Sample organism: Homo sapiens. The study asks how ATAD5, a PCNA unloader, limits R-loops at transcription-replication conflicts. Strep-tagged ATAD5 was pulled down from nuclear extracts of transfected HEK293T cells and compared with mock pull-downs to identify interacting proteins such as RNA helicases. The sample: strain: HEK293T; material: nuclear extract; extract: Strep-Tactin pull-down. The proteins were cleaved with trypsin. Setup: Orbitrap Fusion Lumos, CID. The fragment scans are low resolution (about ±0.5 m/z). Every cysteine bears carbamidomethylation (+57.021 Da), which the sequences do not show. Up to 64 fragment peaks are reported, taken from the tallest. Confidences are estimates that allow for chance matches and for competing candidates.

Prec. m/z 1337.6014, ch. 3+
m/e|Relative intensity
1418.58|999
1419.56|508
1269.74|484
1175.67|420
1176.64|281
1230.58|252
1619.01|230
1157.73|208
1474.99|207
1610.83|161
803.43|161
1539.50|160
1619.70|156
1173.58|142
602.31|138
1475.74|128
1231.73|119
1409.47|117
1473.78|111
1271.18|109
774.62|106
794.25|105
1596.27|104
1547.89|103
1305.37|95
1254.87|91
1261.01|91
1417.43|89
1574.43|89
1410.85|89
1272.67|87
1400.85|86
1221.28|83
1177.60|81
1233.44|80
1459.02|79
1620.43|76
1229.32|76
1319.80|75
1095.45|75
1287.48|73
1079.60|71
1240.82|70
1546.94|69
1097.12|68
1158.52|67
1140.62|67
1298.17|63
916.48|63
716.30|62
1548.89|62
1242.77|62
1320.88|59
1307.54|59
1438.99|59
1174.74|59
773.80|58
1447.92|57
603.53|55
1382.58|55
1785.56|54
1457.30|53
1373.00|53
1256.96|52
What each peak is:
- 602.31: y5
- 716.30: y6
- 803.43: y7
- 916.48: y8
- 1095.45: b20++
- 1173.58: y10
- 1174.74: y10 13C
- 1175.67: b21++ or b10
- 1221.28: y22++
- 1230.58: y11
- 1231.73: y11 13C
- 1233.44: y33+++ or b22++
- 1269.74: y23++
- 1271.18: y34+++
- 1272.67: b11
- 1410.85: b26-H2O++
- 1418.58: y26++ or y13
- 1473.78: b13
- 1474.99: y27++
- 1539.50: y28++ or b28-H2O++
- 1619.70: y29++
Proposed sequence: SLLESEDCKLPSNPCATTN[Deamidated]ACDKSTGPCISNPCGLR, 60%; SLLESEDCKLPSNPCATTNACDKSTGPCISNPCGLR picked at isotope +1, 15%
Deamidation and a 13C precursor both add about 1 Da.
Measured neutral mass: 4009.782 Da